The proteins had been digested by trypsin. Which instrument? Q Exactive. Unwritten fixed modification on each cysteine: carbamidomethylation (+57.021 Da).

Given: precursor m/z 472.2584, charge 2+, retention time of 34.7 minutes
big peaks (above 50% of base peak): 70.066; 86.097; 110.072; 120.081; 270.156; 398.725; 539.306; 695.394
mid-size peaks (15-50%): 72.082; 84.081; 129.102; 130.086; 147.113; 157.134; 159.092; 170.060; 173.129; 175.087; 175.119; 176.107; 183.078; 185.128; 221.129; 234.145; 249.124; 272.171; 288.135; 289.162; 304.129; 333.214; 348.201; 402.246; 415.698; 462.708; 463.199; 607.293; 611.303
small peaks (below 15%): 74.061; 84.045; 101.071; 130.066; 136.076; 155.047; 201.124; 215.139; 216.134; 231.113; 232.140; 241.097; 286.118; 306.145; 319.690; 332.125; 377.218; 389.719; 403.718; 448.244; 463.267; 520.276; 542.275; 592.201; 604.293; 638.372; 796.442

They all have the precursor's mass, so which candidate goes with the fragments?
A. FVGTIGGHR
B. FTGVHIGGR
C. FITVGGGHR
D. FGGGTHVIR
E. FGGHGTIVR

Option B.

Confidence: 99%
Peaks accounted for:
y1: 175.119
y2: 232.140
y3: 289.162
y4: 402.246
y5: 539.306
y5²⁺: 270.156
y6: 638.372
y6²⁺: 319.690
y7: 695.394
y7²⁺: 348.201
y8: 796.442
y8²⁺: 398.725
b2: 249.124
b3: 306.145
b5: 542.275
y8-H2O²⁺: 389.719
b2-H2O: 231.113
b3-H2O: 288.135
a2: 221.129
immonium V: 72.082
immonium T: 74.061
immonium L/I: 86.097
immonium H: 110.072
immonium F: 120.081